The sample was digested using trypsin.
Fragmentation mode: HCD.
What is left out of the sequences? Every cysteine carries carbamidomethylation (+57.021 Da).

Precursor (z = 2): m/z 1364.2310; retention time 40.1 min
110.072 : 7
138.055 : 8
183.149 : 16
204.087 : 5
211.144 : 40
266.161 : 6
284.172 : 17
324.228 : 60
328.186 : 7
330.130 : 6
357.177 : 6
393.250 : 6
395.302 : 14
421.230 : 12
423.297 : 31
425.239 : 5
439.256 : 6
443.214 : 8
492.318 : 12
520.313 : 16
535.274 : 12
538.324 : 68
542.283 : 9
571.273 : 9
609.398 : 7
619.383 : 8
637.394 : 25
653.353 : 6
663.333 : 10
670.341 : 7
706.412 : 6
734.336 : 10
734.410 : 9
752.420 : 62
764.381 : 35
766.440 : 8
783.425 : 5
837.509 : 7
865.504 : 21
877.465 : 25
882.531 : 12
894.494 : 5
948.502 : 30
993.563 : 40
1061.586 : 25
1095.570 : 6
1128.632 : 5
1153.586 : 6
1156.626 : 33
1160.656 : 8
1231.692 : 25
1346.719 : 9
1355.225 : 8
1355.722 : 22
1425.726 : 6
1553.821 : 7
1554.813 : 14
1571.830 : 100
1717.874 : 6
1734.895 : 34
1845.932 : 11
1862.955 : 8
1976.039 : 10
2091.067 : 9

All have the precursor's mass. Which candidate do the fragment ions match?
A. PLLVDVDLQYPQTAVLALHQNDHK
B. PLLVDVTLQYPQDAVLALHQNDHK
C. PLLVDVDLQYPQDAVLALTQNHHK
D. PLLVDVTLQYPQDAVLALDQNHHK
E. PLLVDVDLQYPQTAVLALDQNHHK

C, which is PLLVDVDLQYPQDAVLALTQNHHK.

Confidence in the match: 99%
Interpreted peaks:
imm. H 110.072
a2 183.149
b2 211.144
y2-H2O 266.161
y2 284.172
b3 324.228
internal LVD 328.186
internal DVD 330.130
internal DLQ 357.177
a4 395.302
y3 421.230
b4 423.297
internal DVDL 443.214
b5-H2O 520.313
y4 535.274
b5 538.324
a6 609.398
b6-H2O 619.383
b6 637.394
y5 663.333
b7-H2O 734.410
b7 752.420
y6 764.381
a8 837.509
b8 865.504
y7 877.465
y8 948.502
b9 993.563
y9 1061.586
y19^2 1095.570
a10 1128.632
b10 1156.626
y10 1160.656
y11 1231.692
y12 1346.719
parent-H2O^2 1355.225
parent-NH3^2 1355.722
y14-H2O 1553.821
y14-NH3 1554.813
y14 1571.830
y15-NH3 1717.874
y15 1734.895
y16-NH3 1845.932
y16 1862.955
y17 1976.039
y18 2091.067